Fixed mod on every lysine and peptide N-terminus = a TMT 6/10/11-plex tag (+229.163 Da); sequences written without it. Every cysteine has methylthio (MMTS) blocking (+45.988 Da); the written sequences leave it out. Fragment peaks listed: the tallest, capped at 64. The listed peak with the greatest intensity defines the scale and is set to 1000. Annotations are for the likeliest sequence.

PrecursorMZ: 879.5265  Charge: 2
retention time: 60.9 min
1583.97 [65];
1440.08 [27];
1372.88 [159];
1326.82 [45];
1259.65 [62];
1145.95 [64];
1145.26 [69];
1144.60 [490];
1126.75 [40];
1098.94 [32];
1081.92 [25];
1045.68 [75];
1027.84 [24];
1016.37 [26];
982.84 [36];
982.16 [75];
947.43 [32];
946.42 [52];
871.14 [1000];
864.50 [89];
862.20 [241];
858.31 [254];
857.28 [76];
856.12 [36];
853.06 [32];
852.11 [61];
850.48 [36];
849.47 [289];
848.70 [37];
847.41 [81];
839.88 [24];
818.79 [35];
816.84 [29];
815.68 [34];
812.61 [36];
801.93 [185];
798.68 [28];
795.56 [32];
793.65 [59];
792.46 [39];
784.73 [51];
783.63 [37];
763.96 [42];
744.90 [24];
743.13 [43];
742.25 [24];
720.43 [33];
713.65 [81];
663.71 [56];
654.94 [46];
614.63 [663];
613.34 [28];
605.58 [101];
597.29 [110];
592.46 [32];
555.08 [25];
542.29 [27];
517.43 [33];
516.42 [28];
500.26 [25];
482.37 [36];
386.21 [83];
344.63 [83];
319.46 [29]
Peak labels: 386.21 -> b1, 482.37 -> b2-NH3, 597.29 -> b3-NH3, 605.58 -> b10-H2O²⁺, 614.63 -> b3 or b10²⁺, 713.65 -> b4, 795.56 -> b5-NH3, 812.61 -> b5, 1045.68 -> y11, 1144.60 -> y12, 1259.65 -> y13, 1326.82 -> b11, 1372.88 -> y14, 1440.08 -> b12, 1583.97 -> b14
Peptide candidates:
1. RLDVVAGSVTVLSGR: 99%
Mods: only the fixed ones
Elemental formula: C73[13C]4H137N22[15N]O23
Monoisotopic mass: 1757.0362 Da
Explained intensity: 35%
Bond coverage: 8 of 14
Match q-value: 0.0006
Protein match: EMILIN-1 (EMILIN1, Q9Y6C2)
Protein positions: 368-382
Protein's organism: Homo sapiens
Measured neutral mass: 1757.038 Da

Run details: Origin (species): Homo sapiens. The study builds a cell-free 3D model of myxoid liposarcoma by decellularising patient-derived xenograft tumours grown in nude mice. Mass spectrometry characterised the protein composition of the scaffolds (four replicates), which were then repopulated with sarcoma cells with or without FUS::DDIT3 expression and studied by RNA sequencing. Decellularised scaffolds were homogenised, lysed in SDS/TEAB, reduced, alkylated (MMTS) and trypsin-digested by FASP, then TMT-labelled and analysed by LC-MS/MS on an Orbitrap Fusion. Experimental condition: material: decellularised tumour scaffold; clinical group: myxoid liposarcoma. Digestion was done with trypsin. Mass spectrometer: Orbitrap Fusion. Fragmentation method: CID. MS2 resolution: low (0.5 m/z tolerance).